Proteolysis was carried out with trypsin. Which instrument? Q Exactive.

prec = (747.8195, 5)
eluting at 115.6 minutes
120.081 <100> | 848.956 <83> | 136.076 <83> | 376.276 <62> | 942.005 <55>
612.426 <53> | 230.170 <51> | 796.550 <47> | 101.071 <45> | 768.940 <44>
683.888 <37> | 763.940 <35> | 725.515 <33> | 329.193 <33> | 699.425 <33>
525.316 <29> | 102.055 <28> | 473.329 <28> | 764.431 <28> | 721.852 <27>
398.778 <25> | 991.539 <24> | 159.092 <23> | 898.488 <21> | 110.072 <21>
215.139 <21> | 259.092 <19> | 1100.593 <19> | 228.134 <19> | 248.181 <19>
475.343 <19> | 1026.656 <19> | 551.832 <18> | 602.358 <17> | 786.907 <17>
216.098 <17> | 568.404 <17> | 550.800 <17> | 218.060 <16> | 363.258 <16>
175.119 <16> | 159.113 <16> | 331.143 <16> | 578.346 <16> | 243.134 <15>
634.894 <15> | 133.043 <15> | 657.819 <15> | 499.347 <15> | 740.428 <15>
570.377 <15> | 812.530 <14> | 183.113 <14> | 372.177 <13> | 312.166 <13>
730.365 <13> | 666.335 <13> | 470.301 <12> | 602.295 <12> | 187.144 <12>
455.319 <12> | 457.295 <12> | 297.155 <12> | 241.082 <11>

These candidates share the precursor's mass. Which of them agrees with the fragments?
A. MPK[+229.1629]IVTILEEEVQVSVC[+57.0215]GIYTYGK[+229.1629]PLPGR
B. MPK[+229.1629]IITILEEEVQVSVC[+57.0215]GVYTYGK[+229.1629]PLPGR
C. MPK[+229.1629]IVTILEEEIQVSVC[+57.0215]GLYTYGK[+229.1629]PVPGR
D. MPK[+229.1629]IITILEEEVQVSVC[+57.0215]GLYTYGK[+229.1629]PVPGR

The answer is D, MPK[+229.1629]IITILEEEVQVSVC[+57.0215]GLYTYGK[+229.1629]PVPGR.

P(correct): 0.99
Peaks accounted for: 848.96: y13^2+, 136.08: imm. Y, 942.01: y15^2+, 230.17: cleaved tag, 101.07: imm. Q, 768.94: y12^2+, 683.89: y10^2+, 763.94: b11^2+, 329.19: y3, 699.43: b10^2+, 525.32: y5, 102.06: imm. E, 991.54: y16^2+, 898.49: y14^2+, 1026.66: b7, 551.83: y8^2+, 602.36: y9^2+, 568.40: int(PK[+229.1629]I), 175.12: y1, 331.14: int(C[+57.0215]GL), 578.35: int(YGK[+229.1629]), 634.89: b9^2+, 133.04: imm. C(cam), 740.43: y11^2+, 570.38: b8^2+, 812.53: b5, 372.18: int(LEE), 312.17: y3-17, 470.30: y7^2+, 457.30: b6^2+